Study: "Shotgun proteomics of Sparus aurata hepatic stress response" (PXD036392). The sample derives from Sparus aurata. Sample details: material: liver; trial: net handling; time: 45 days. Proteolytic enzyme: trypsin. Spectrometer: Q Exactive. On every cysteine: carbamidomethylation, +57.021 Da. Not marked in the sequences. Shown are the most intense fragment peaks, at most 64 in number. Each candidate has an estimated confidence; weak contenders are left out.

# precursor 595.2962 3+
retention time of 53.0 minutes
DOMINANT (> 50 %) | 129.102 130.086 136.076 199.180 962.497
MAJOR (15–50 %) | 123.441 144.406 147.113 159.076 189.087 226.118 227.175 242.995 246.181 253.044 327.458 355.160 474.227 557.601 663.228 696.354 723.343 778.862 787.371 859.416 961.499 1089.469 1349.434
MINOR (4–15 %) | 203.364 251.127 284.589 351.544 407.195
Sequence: LPQEVKDDYGTEYVK
Chance of being right: 99%
Calculated mass: 1782.8676 Da | Share of listed intensity explained: 62% | Backbone bonds with an ion: 8 of 14 | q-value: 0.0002 | Protein match: Dehydrogenase/reductase 9 (DHRS9, A0A671UUN0) | Species: Sparus aurata | Neutral mass: 1782.867 Da | Stretches of unproven order: E4-K6, G10-Y13
Explained peaks: 147.113 y1+, 246.181 y2+, 696.354 y6+, 859.416 y7+, 1089.469 y9+, 723.343 y12++, 787.371 y13++, 557.601 y14+++, 129.102 y1-H2O+, 130.086 y1-NH3+, 778.862 y13-NH3++, 159.076 int(GT), 226.118 int(PQ), 355.160 int(PQE), 136.076 immonium Y